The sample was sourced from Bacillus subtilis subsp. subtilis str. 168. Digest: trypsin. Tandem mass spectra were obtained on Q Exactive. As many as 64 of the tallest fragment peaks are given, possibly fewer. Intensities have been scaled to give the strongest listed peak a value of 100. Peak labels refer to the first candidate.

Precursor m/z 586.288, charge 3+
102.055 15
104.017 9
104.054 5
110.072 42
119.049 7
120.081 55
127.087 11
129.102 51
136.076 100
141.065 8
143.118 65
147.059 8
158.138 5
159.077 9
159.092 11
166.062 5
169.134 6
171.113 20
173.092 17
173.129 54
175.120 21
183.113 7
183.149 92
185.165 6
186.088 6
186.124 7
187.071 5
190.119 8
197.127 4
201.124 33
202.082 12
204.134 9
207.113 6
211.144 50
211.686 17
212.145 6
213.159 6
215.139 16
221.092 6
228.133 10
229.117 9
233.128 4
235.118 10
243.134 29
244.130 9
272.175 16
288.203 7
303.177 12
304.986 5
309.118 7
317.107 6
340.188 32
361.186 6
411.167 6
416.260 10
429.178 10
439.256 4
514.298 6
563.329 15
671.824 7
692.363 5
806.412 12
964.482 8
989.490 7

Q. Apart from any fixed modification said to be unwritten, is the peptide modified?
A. No modifications to list.

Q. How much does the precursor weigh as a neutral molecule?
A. Applying (m/z − 1.00728) × 3 yields 1755.842 Da.

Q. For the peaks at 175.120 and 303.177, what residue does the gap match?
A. The residue mass of glutamine (Q) is 128.059, which matches the gap of 128.057.

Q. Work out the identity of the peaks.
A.
102.06	imm E
120.08	imm F
136.08	imm Y
173.13	a2
175.12	y1
183.11	b2-H2O
201.12	b2
303.18	y2
317.11	int NSD
416.26	y3
563.33	y4
806.41	y6
964.48	y8

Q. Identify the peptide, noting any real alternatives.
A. SINSDLYSANEFIQR
Certainty: near certain